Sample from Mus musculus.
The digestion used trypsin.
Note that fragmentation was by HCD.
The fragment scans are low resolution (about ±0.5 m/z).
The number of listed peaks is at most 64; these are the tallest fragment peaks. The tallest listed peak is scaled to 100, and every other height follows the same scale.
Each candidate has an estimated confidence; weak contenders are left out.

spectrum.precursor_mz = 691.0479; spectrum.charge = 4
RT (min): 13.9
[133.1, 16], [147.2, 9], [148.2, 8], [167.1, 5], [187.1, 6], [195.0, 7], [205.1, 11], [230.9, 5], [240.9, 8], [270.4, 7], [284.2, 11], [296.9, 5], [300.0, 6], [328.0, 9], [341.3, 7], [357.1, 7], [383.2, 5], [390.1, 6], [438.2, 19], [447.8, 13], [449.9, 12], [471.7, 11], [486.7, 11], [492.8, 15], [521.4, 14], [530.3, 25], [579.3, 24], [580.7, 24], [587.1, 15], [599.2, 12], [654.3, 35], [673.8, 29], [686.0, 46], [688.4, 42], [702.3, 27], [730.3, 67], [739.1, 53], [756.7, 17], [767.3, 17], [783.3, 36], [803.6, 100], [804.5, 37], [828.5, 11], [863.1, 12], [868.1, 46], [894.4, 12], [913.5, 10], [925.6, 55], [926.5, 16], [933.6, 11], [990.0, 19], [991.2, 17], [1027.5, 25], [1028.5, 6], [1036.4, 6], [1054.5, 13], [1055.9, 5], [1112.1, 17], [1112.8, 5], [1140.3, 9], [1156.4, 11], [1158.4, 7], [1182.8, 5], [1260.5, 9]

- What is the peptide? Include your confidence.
  1) RGHRHQEEESETEEDEEDTPGHK, very strong, 99%

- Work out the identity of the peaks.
  147.2 y1, 270.4 y5++, 284.2 y2, 341.3 y3, 438.2 y4, 580.7 b9++, 654.3 y6, 688.4 b11++, 730.3 b12-H2O++ or b12-NH3++, 739.1 b12++, 783.3 y7, 803.6 b13++, 868.1 b14++, 894.4 y8-H2O, 925.6 b15++, 990.0 b16++, 1027.5 y9, 1028.5 y9 iso1, 1054.5 b17++, 1112.1 b18++, 1156.4 y10

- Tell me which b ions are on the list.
  b9, b11, b12, b13, b14, b15, b16, b17 and b18.

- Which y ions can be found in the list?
  y1, y2, y3, y4, y5, y6, y7, y9 and y10.